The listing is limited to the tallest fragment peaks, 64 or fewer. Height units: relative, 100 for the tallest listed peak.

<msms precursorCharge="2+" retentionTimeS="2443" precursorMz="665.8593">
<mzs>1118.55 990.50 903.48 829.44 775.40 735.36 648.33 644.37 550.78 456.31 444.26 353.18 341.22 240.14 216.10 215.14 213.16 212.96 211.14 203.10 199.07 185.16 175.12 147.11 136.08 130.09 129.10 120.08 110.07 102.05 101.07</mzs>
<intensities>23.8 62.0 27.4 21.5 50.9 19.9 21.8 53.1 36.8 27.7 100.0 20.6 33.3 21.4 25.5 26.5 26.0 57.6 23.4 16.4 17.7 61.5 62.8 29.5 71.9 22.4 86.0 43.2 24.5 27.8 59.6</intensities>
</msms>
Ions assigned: 101.07 (imm(Q)) | 175.12 (y1) | 185.16 (a2) | 211.14 (int. LP) | 213.16 (b2) | 216.10 (int. QS) | 341.22 (b3) | 444.26 (y4) | 550.78 (y10-H2O^2+) | 644.37 (y6) | 775.40 (y7) | 903.48 (y8) | 990.50 (y9) | 1118.55 (y10)
Assignment: VLQSQMSLPATR (prob. 99%)
Mass error: -2.6 ppm
Intensity explained: 54%
Backbone bonds with an ion: 7 of 11
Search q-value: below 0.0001
Source protein: AP-1 complex subunit gamma (AP1G2, F6QYT8)
Position in protein: 612-623
Observed mass: 1329.704 Da
Order taken from the database: V1-L2, S7-L8, P9-T11

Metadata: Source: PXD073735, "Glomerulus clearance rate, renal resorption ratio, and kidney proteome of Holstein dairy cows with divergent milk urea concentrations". The specimen is from Bos taurus. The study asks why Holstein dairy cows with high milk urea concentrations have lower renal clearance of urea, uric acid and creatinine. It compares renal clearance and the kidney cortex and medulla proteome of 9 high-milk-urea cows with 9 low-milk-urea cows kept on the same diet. Conditions of this sample: strain: German Holstein; material: kidney cortex and medulla; medium: total mixed ration, 15% crude protein. Protein cleavage by trypsin. The mass spectrometer was Q Exactive HF.